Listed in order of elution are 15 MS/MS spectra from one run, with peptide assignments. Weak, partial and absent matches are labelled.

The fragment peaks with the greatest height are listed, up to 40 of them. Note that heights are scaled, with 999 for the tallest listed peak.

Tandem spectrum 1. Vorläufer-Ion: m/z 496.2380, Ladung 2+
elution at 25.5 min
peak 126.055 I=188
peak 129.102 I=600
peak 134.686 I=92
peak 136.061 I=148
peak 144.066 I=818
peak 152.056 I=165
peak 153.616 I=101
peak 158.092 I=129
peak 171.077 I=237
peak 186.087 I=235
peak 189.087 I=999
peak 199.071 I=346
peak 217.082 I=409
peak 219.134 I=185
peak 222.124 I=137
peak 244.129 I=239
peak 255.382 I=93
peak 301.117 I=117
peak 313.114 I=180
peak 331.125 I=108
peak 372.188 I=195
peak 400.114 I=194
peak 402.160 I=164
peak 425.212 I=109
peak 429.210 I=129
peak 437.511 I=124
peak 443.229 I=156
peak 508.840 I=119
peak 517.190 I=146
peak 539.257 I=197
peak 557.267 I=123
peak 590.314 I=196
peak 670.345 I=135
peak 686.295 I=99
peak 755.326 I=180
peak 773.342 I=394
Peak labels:
- 773.342: b9
- 590.314: y6
- 219.134: y2
- 755.326: b9-18
- 402.160: b5
- 301.117: b4
Top hit: EGGGTAAQTSL
Confidence: about even, 50%

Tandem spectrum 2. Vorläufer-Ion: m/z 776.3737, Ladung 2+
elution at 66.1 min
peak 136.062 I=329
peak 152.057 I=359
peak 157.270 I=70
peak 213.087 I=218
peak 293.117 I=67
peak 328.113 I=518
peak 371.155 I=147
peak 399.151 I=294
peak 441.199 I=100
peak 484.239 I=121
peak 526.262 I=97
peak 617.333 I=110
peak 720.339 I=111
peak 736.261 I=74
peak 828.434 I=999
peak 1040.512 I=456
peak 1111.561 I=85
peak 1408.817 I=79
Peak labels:
- 828.434: y8
- 328.113: int(PDD)
- 1040.512: y10
- 399.151: int(PDDA)
- 213.087: int(PD)
- 617.333: y6
- 441.199: b4
- 526.262: int(PNGSAV)
- 1111.561: y11
Top hit: IPDDAPDPNGSAVQR
Confidence: highly likely, 90%
Modified residues: none
Formula: C64H102N20O25
Calculated mass: 1550.7325 Da
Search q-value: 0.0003
Protein: adenosine deaminase (AFUA_3G15090, Q4WZ26)
Residues: 21-35
Peptide ends: one end was not made by the enzyme

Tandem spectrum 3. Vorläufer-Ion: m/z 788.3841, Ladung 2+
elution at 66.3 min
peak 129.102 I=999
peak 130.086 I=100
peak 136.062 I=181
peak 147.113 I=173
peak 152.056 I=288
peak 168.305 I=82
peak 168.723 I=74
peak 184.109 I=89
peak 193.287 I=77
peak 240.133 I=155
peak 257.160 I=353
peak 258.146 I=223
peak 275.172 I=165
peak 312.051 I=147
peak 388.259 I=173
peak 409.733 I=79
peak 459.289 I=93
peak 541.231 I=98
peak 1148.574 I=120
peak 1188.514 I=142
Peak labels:
- 129.102: y1-18
- 257.160: b3
- 258.146: y2-17
- 388.259: y3
- 147.113: y1
- 275.172: y2
- 240.133: b3-17
- 1188.514: b13
- 130.086: y1-17
- 459.289: y4
Top hit: GAKGDGQTDDTAAIQK
Confidence: highly likely, 90%
Modified residues: none
Formula: C63H106N20O27
Calculated mass: 1574.7536 Da
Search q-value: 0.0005
Protein: Exo-beta-1,3-glucanase Exg0 (AFUA_1G14450, E9R226)
Residues: 588-603
Peptide ends: one end was not made by the enzyme

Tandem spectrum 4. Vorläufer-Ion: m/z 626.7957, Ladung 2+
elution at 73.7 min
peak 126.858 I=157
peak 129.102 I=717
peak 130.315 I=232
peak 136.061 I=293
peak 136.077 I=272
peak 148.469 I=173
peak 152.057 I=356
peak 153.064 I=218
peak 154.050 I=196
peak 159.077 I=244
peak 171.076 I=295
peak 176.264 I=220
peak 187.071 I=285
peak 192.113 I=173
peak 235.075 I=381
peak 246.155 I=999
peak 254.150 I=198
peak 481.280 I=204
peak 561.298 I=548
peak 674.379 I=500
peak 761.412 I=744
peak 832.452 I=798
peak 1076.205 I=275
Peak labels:
- 246.155: y2
- 832.452: y8
- 761.412: y7
- 561.298: y5
- 674.379: y6
- 235.075: int(SM(+15.99))
- 187.071: b2
- 159.077: a2
Top hit: GESM(+15.99)ASLSLDAR
Confidence: almost certain, 99%
Modified residues: oxidation on M4
Formula: C49H85N15O21S
Calculated mass: 1251.5765 Da
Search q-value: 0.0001
Protein: Cell wall protein, putative (AFUA_3G08110, Q4WX38)
Residues: 403-414
Peptide ends: one end was not made by the enzyme

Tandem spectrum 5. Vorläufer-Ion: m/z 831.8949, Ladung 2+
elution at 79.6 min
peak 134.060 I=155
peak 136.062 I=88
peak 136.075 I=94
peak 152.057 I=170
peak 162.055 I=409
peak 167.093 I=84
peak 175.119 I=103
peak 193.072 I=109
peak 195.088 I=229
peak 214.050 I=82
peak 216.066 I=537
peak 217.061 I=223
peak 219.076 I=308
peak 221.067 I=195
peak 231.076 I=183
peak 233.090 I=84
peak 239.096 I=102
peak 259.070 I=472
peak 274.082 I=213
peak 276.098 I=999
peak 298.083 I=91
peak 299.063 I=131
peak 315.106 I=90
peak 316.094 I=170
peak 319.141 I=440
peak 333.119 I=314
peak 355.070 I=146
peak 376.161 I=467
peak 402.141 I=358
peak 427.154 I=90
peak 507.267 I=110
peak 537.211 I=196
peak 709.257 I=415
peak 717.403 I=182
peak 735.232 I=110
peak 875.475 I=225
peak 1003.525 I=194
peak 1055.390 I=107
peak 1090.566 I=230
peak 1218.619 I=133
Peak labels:
- 1090.566: y11
- 875.475: y8
- 1003.525: y10
- 717.403: y6
- 1218.619: y12
- 507.267: y4
- 175.119: y1
- 427.154: b6-18
Top hit: GSGDGAQSGAGTPIGFQR
Confidence: highly likely, 90%
Modified residues: none
Formula: C68H107N23O26
Calculated mass: 1661.7758 Da
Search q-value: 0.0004
Protein: NAD-specific glutamate dehydrogenase (AFUA_2G06000, Q4WHB4)
Residues: 30-47
Peptide ends: one end was not made by the enzyme

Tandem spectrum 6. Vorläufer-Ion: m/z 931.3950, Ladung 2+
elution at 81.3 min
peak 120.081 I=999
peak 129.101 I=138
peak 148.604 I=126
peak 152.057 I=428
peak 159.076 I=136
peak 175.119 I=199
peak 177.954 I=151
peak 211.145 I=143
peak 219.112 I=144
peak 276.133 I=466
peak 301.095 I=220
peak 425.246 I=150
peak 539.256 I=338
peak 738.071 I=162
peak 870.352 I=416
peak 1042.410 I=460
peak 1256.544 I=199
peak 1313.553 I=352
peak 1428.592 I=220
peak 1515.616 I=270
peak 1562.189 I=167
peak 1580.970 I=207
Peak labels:
- 120.081: Imm-F
- 276.133: b3
- 1042.410: y9
- 870.352: y7
- 1313.553: y12
- 539.256: y4
- 1515.616: y14
- 1428.592: y13
- 175.119: y1
- 1256.544: y11
- 219.112: int(AF)
- 159.076: int(AS)
Top hit: GAFASN(+0.98)GTLGDSEDSNYR
Confidence: highly likely, 90%
Modified residues: deamidation on N6
Formula: C76H112N22O33
Calculated mass: 1860.7762 Da
Protein: Glutaminase GtaA (AFUA_3G07030, Q4WWT9)
Residues: 231-248

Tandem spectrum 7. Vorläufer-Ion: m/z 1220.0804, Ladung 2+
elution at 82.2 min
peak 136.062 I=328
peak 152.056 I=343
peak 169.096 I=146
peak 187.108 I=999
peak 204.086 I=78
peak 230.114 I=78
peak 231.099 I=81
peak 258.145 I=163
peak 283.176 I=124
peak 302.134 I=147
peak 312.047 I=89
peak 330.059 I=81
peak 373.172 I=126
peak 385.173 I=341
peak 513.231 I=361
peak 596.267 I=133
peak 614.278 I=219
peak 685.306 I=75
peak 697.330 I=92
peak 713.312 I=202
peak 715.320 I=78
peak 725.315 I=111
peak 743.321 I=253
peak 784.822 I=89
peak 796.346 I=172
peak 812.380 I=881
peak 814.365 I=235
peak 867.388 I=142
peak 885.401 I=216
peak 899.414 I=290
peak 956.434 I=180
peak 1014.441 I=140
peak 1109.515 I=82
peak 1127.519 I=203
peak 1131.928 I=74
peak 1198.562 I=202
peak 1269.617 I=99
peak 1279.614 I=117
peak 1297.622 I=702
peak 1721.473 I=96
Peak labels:
- 187.108: y2
- 1297.622: b13
- 513.231: int(PTGEQ)
- 385.173: int(PTGE)
- 614.278: int(PTGEQT)
- 1127.519: b11
- 1198.562: b12
- 258.145: y3
- 302.134: int(TEA)
- 169.096: y2-18
- 373.172: int(KED)
- 283.176: int(PGK)
- 1279.614: b13-18
- 1109.515: b11-18
Top hit: VAIDSPGKEDDAVPTGEQTEAAAPA
Confidence: about even, 60%

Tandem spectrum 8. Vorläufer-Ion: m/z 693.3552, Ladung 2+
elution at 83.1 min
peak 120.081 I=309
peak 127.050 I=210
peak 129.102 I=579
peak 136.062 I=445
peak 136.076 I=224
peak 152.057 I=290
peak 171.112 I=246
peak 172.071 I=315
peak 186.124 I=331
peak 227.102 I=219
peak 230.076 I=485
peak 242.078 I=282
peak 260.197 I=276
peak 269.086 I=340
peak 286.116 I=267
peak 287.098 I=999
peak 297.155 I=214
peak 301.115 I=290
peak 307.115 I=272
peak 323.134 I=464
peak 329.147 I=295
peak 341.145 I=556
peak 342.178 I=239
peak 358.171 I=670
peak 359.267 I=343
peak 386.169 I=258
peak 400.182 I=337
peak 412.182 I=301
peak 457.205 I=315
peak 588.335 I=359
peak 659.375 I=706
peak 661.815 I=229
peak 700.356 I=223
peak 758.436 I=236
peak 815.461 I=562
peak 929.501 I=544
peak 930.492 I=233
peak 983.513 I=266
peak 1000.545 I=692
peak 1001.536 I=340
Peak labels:
- 287.098: b3
- 659.375: y6
- 1000.545: y10
- 358.171: a4
- 129.102: y1-18
- 815.461: y8
- 929.501: y9
- 230.076: int(NN(+0.98))
- 588.335: y5
- 359.267: y3
- 269.086: b3-18
- 400.182: int(NN(+0.98)VA)
- 457.205: b5
- 172.071: b2
- 329.147: int(NN(+0.98)V)
- 301.115: int(AND)
- 260.197: y2
- 983.513: y10-17
- 386.169: b4
- 171.112: int(VA)
- 342.178: int(VANG)
- 758.436: y7
Top hit: GNN(+0.98)VANGVANDVLK
Confidence: more likely than not, 80%
Could also be: GN(+0.98)NVANGVANDVLK (less likely, 20%)
The site of the modification is ambiguous.
Protein: Uncharacterized protein (AFUA_4G09310, Q4WPH8)
Residues: 183-196

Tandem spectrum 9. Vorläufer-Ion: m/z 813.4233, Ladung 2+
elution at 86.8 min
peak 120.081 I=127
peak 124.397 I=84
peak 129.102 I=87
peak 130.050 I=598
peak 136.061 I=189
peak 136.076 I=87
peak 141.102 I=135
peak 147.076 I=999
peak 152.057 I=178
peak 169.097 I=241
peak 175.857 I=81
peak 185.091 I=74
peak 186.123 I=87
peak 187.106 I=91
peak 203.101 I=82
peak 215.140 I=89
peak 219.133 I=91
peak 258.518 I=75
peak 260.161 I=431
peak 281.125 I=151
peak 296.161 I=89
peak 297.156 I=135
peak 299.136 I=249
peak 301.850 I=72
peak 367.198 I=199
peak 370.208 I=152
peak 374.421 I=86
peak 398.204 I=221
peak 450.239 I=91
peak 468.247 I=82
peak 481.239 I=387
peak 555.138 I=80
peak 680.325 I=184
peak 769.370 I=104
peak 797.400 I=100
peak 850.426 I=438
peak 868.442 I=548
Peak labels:
- 147.076: y1
- 130.050: y1-17
- 868.442: b9
- 850.426: b9-18
- 260.161: y2
- 299.136: int(PSN)
- 169.097: b2
- 398.204: int(VPSN)
- 367.198: b4
- 281.125: int(PSN-18)
- 141.102: a2
- 769.370: b8
- 215.140: int(TI)
- 296.161: int(PPT)
- 468.247: int(PPTAT)
- 185.091: int(PS)
Top hit: APPTATETVPSNVTIQ
Confidence: highly likely, 90%
Modified residues: none
Formula: C70H116N18O26
Calculated mass: 1624.8308 Da
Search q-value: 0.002
Protein: Class II aldolase/adducin domain protein (AFUA_3G01330, Q4WFR1)
Residues: 2-17
Peptide ends: one end was not made by the enzyme

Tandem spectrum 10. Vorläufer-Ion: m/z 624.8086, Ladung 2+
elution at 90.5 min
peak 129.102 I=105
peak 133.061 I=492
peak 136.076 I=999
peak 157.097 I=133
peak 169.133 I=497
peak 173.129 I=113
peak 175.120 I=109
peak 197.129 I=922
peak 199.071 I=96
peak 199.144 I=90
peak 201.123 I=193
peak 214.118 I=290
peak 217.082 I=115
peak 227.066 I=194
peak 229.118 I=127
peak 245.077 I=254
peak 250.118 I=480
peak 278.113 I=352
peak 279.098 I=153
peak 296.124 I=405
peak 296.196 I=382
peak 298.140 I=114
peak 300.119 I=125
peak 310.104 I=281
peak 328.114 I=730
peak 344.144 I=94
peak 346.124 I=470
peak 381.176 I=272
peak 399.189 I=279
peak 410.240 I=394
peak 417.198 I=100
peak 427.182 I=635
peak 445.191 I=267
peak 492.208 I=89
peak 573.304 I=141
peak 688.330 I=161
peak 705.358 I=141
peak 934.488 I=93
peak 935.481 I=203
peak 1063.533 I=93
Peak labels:
- 136.076: Imm-Y
- 197.129: int(VP)
- 328.114: b3-18
- 427.182: b4-18
- 169.133: int(VP-28)
- 133.061: y1
- 346.124: b3
- 296.124: y2
- 410.240: int(PVVN)
- 296.196: int(VVP)
- 278.113: y2-18
- 214.118: int(VN)
- 445.191: b4
- 245.077: b2
- 935.481: b9-18
- 227.066: b2-18
- 201.123: int(TV)
- 688.330: y6-17
- 279.098: y2-17
- 705.358: y6
- 573.304: int(PVVNY)
- 217.082: a2
- 173.129: int(TV-28)
- 417.198: a4
- 199.144: int(VV)
- 492.208: y4-17
Top hit: EDTVVPVVNYN
Confidence: almost certain, 99%
Modified residues: none
Formula: C55H85N13O20
Calculated mass: 1247.6034 Da
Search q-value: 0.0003
Protein: Dipeptidyl-peptidase 5 (AFUA_2G09030, P0C959)
Residues: 711-721
Peptide ends: one end was not made by the enzyme

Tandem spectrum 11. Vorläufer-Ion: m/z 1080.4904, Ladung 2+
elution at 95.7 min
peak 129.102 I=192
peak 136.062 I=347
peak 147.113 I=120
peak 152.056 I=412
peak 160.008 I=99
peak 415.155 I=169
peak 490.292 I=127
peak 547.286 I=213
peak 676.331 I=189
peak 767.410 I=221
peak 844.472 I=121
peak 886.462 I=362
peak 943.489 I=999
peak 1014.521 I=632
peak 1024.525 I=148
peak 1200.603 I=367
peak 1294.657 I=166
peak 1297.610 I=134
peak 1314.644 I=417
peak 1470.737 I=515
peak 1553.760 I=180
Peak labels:
- 943.489: y9
- 1014.521: y10
- 1470.737: y14
- 1314.644: y12
- 1200.603: y11
- 886.462: y8
- 547.286: y5
- 676.331: y6
- 415.155: b4
- 1297.610: y12-17
Top hit: DANNQM(+15.99)GVNWAGPIERVDAS
Confidence: highly likely, 90%
Modified residues: oxidation on M6
Formula: C89H138N28O33S
Calculated mass: 2158.9702 Da
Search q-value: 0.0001
Protein: Glycosyl hydrolase, putative (AFUA_2G00680, Q4WIT8)
Residues: 340-359
Peptide ends: one end was not made by the enzyme

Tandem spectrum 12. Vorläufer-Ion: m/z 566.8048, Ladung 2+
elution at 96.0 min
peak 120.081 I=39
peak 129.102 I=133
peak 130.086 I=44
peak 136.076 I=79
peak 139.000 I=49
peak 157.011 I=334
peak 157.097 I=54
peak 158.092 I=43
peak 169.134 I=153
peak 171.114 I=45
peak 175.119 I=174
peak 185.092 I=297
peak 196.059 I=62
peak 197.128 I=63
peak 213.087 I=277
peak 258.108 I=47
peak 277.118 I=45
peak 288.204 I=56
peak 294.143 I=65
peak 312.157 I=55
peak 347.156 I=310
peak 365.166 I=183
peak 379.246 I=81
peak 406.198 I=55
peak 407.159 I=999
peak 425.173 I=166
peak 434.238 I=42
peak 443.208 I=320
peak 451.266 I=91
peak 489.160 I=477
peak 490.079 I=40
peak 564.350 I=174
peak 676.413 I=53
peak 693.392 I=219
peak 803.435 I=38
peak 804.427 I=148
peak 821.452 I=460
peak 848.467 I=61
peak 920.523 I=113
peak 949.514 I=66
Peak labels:
- 821.452: y6
- 185.092: a2
- 213.087: b2
- 693.392: y5
- 175.119: y1
- 564.350: y4
- 804.427: y6-17
- 920.523: y7
- 451.266: y3
- 136.076: Imm-Y
- 294.143: b3-18
- 288.204: y2
- 312.157: b3
- 406.198: int(ELY)
- 158.092: y1-17
- 434.238: y3-17
- 803.435: y6-18
Top hit: DPVQELYLR
Confidence: almost certain, 99%
Modified residues: none
Formula: C51H81N13O16
Calculated mass: 1131.5924 Da
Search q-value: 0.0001
Protein: Mitochondrial F1F0 ATP synthase subunit Atp14, putative (AFUA_3G10630, Q4WXT5)
Residues: 37-45
Peptide ends: one end was not made by the enzyme

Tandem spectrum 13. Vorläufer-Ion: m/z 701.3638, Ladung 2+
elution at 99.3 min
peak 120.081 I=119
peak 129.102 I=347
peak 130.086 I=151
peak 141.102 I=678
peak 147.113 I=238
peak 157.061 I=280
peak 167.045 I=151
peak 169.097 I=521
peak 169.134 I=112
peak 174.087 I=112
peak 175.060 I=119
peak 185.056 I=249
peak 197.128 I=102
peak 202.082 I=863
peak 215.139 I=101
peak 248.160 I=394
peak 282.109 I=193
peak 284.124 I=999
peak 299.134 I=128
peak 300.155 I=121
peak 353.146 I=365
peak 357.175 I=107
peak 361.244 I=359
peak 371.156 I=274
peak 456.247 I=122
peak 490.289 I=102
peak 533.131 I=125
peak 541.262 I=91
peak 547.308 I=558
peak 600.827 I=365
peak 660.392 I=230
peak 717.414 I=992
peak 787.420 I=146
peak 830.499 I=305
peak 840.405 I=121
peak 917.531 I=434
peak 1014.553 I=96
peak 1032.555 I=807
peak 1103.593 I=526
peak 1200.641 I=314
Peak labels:
- 284.124: int(PAD)
- 717.414: y7
- 202.082: b2
- 1032.555: y10
- 141.102: int(PA-28)
- 547.308: y5
- 1103.593: y11
- 169.097: int(PA)
- 917.531: y9
- 248.160: y2
- 353.146: b4-17
- 600.827: y12^2
- 361.244: y3
- 129.102: y1-18
- 1200.641: y12
- 830.499: y8
- 371.156: int(PADS)
- 185.056: b2-17
- 147.113: y1
- 660.392: y6
- 282.109: b3-17
- 130.086: y1-17
- 299.134: b3
- 300.155: int(LGE)
- 174.087: a2
- 357.175: int(GLGE)
- 490.289: y4
- 197.128: int(LT-18)
- 215.139: int(LT)
- 1014.553: y10-18
- 541.262: int(PADSLG)
Top hit: SNPADSLGLGELTK
Confidence: almost certain, 99%
Modified residues: none
Formula: C59H100N16O23
Calculated mass: 1400.7147 Da
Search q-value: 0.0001
Protein: Uncharacterized protein (AFUA_1G13670, E9R0F1)
Residues: 242-255
Peptide ends: one end was not made by the enzyme

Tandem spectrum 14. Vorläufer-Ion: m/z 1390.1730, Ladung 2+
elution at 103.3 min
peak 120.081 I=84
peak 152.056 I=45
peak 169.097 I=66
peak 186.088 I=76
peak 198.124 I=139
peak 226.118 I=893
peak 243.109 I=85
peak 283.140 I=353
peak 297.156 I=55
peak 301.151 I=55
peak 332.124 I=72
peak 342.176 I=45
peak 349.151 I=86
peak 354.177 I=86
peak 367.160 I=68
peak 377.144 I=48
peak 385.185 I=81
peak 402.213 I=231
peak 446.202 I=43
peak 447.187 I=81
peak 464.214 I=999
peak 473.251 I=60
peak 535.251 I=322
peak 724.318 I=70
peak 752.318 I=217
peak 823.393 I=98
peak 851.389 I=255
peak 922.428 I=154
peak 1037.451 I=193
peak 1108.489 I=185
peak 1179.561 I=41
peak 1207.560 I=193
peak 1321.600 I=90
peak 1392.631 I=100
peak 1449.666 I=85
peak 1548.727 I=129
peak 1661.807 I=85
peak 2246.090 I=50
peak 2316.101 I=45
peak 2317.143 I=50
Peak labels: -
Top hit: not identified

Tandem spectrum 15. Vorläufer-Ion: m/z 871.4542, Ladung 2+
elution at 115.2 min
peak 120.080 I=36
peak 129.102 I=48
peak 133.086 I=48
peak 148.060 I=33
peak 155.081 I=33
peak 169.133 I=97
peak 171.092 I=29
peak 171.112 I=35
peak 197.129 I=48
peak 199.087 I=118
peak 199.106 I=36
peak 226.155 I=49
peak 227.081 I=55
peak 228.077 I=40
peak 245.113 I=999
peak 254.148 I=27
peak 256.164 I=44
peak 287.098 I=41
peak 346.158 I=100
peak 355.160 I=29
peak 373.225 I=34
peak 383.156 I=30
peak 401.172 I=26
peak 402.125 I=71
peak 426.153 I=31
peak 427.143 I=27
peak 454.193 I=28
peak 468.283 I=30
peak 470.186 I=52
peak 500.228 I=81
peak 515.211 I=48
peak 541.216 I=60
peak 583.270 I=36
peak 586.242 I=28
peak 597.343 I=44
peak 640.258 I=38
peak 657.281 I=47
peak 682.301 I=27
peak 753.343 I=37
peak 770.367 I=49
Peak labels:
- 245.113: y2
- 346.158: y3
- 169.133: int(PV-28)
- 402.125: int(DGND)
- 770.367: b8
- 197.129: int(PV)
- 515.211: b5
- 256.164: int(IAA)
- 287.098: int(DGN)
- 753.343: b8-17
- 120.080: Imm-F
- 199.106: int(TP)
- 171.112: int(TP-28)
- 155.081: int(GP)
- 148.060: y1
- 383.156: b4-17
- 254.148: int(GPV)
- 682.301: b7-17
Top hit: IDGNDIAAIFGPVLTPE
Confidence: more likely than not, 80%

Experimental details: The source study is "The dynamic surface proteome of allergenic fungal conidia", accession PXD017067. Recorded for this sample: strain: CEA10; material: resting conidia. Cleaved with trypsin. Instrument: Q Exactive.